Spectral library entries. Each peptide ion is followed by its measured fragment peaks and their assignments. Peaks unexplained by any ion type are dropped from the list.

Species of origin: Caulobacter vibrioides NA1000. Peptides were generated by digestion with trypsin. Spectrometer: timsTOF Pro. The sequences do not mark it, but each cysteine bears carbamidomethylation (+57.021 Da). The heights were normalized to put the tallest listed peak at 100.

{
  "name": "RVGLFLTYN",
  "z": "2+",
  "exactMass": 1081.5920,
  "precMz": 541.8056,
  "mz": [769.475, 787.483, 686.430, 950.546, 426.288, 380.146, 922.551, 573.357],
  "I": [100.0, 36.5, 34.7, 22.3, 18.5, 11.8, 8.3, 8.1],
  "ann": ["b7-H2O", "b7", "b6", "b8", "b4", "y3-NH3", "a8", "b5"]
}
Confidence: 99%